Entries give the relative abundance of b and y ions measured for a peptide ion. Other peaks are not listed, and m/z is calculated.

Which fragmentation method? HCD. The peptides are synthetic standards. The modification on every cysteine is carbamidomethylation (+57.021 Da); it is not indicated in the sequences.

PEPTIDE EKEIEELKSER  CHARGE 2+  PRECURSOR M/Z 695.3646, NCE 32
175.119	22	y(1)+
258.145	15	b(2)+
304.162	5	y(2)+
387.187	40	b(3)+
391.194	35	y(3)+
445.733	5	y(7)++
500.271	13	b(4)+
502.275	11	y(8)++
519.289	24	y(4)+
566.796	18	y(9)++
630.843	28	y(10)++
632.373	33	y(5)+
758.357	5	b(6)+
761.415	51	y(6)+
890.458	100	y(7)+
1003.542	71	y(8)+
1132.584	80	y(9)+

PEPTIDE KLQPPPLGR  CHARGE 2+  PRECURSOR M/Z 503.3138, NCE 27
175.119	2	y(1)+
232.140	1	y(2)+
242.186	5	b(2)+
270.169	6	y(5)++
318.695	7	y(6)++
370.245	24	b(3)+
382.724	2	y(7)++
439.266	1	y(8)++
442.277	4	y(4)+
467.298	2	b(4)+
539.330	12	y(5)+
636.383	100	y(6)+
764.441	17	y(7)+
774.487	1	b(7)+
831.509	1	b(8)+
877.525	13	y(8)+

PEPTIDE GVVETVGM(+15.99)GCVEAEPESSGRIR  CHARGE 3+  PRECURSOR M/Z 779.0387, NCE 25
157.097	21	b(2)+
175.119	4	y(1)+
256.166	28	b(3)+
385.208	12	b(4)+
451.246	17	y(8)++
486.256	15	b(5)+
515.767	4	y(9)++
745.357	7	y(13)++
773.868	27	y(14)++
847.385	17	y(15)++
875.896	100	y(16)++
925.430	30	y(17)++
975.954	41	y(18)++
1040.475	21	y(19)++
1090.010	11	y(20)++

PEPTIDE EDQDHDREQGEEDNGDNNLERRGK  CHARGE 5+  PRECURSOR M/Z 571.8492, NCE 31
147.113	1	y(1)+
245.077	3	b(2)+
258.672	4	y(4)++
323.193	1	y(5)++
367.863	2	y(9)+++
379.735	6	y(6)++
386.871	6	y(10)+++
424.885	3	y(11)+++
436.757	13	y(7)++
490.191	2	b(12)+++
493.778	62	y(8)++
516.336	4	y(4)+
551.292	31	y(9)++
577.229	4	b(9)++
579.802	100	y(10)++
605.740	6	b(10)++
636.824	38	y(11)++
670.261	23	b(11)++
694.337	22	y(12)++
734.782	10	b(12)++
758.859	7	y(13)++
792.296	18	b(13)++

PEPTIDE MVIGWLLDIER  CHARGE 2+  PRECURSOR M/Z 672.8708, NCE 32
175.119	16	y(1)+
231.116	51	b(2)+
417.246	21	y(3)+
532.273	21	y(4)+
645.357	40	y(5)+
758.441	49	y(6)+
944.520	23	y(7)+
1001.541	100	y(8)+
1114.625	64	y(9)+

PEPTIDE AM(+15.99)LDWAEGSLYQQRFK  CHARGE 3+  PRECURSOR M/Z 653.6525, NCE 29
147.113	3	y(1)+
219.080	49	b(2)+
294.181	3	y(2)+
332.164	7	b(3)+
435.235	4	y(6)++
447.191	7	b(4)+
450.282	5	y(3)+
491.777	3	y(7)++
535.293	3	y(8)++
563.804	12	y(9)++
578.341	9	y(4)+
628.325	19	y(10)++
633.270	2	b(5)+
663.844	39	y(11)++
704.307	1	b(6)+
706.399	14	y(5)+
756.883	50	y(12)++
814.397	59	y(13)++
869.463	19	y(6)+
870.939	100	y(14)++
944.457	3	y(15)++
982.547	6	y(7)+
1069.579	5	y(8)+
1126.600	17	y(9)+
1255.643	11	y(10)+
1326.680	6	y(11)+

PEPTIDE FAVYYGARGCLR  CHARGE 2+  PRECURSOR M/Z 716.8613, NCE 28
175.119	100	y(1)+
219.113	92	b(2)+
318.181	92	b(3)+
448.234	16	y(3)+
476.743	11	y(8)++
481.245	21	b(4)+
505.255	36	y(4)+
558.274	28	y(9)++
607.809	17	y(10)++
643.327	18	y(11)++
644.308	22	b(5)+
772.366	90	b(7)+
928.468	17	b(8)+
952.478	13	y(8)+
1115.542	24	y(9)+
1258.604	52	b(11)+

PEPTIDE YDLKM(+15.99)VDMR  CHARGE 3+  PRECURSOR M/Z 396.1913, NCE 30
175.119	22	y(1)+
279.098	6	b(2)+
306.159	100	y(2)+
398.196	20	y(6)++
421.186	14	y(3)+
454.738	12	y(7)++
512.252	9	y(8)++
520.255	18	y(4)+
667.290	30	y(5)+
795.385	7	y(6)+

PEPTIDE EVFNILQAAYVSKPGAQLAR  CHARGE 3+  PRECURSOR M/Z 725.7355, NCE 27
175.119	4	y(1)+
229.118	24	b(2)+
464.272	5	y(9)++
490.230	8	b(4)+
513.806	6	y(10)++
595.338	12	y(11)++
603.314	9	b(5)+
630.857	13	y(12)++
666.375	28	y(13)++
712.410	26	y(7)+
730.404	41	y(14)++
786.946	100	y(15)++
843.489	23	y(16)++
900.510	26	y(17)++
927.537	10	y(9)+
974.044	39	y(18)++
1026.605	7	y(10)+

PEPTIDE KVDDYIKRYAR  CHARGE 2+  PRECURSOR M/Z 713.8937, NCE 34
175.119	52	y(1)+
228.171	4	b(2)+
246.156	4	y(2)+
343.198	11	b(3)+
347.211	2	y(5)++
403.753	3	y(6)++
409.219	14	y(3)+
458.225	15	b(4)+
485.285	100	y(7)++
542.799	85	y(8)++
565.320	4	y(4)+
600.312	13	y(9)++
621.288	3	b(5)+
626.838	2	b(10)++
649.846	10	y(10)++
734.372	4	b(6)+
806.500	3	y(6)+
969.563	7	y(7)+
1018.568	2	b(8)+
1084.590	2	y(8)+
1181.631	2	b(9)+
1199.617	3	y(9)+
1252.668	6	b(10)+

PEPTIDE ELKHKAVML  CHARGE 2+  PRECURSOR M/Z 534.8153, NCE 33
132.102	100	y(1)+
263.142	98	y(2)+
469.268	78	b(8)++
698.402	71	y(6)+
707.420	25	b(6)+
806.488	47	b(7)+

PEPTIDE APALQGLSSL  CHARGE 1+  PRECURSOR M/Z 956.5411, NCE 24
169.097	2	b(2)+
240.134	4	b(3)+
306.166	1	y(3)+
353.218	7	b(4)+
476.271	4	y(5)+
481.277	62	b(5)+
538.298	21	b(6)+
604.330	32	y(6)+
651.382	100	b(7)+
717.414	21	y(7)+
738.414	50	b(8)+
788.451	5	y(8)+
825.446	36	b(9)+
885.504	9	y(9)+